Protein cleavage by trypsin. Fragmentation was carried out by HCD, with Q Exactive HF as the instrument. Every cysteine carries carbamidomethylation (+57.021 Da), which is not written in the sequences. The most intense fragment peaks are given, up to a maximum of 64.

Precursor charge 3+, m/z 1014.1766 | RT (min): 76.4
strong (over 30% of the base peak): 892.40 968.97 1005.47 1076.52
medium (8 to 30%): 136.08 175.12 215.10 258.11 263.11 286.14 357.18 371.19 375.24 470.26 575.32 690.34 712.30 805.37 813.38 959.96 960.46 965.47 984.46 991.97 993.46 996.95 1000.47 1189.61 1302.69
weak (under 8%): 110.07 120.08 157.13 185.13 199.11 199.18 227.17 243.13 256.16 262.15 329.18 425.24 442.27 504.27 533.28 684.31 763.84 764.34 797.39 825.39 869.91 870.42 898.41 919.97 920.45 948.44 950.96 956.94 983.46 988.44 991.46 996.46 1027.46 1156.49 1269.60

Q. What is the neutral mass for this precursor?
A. 3039.508 Da, calculated as (m/z − 1.00728) × 3.

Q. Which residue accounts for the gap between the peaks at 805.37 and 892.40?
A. The gap amounts to 87.03; the matching residue is serine (S) at residue mass 87.03.

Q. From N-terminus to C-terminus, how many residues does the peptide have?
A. 28 residues long.

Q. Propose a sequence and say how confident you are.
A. VDAAIEESVIAHM(+15.99)NELLIALSDDAELSR, secure

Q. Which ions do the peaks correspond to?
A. 110.07 = Imm-H, 157.13 = AI-CO internal, 175.12 = y1, 185.13 = AI internal, 199.18 = LL-CO internal, 215.10 = b2, 227.17 = LL internal, 243.13 = IE internal, 256.16 = AAI internal, 258.11 = DAA internal, 262.15 = y2, 286.14 = b3, 329.18 = a4, 357.18 = b4, 371.19 = DAAI internal, 375.24 = y3, 470.26 = b5, 504.27 = y4, 575.32 = y5, 690.34 = y6, 805.37 = y7, 813.38 = b15++, 869.91 = b16++, 870.42 = b16++ isotope, 892.40 = y8, 1076.52 = y10, 1189.61 = y11, 1302.69 = y12

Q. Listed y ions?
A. y1, y2, y3, y4, y5, y6, y7, y8, y10, y11 and y12.

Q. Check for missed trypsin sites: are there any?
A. There are none.

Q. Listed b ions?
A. b2, b3, b4, b5, b15 and b16.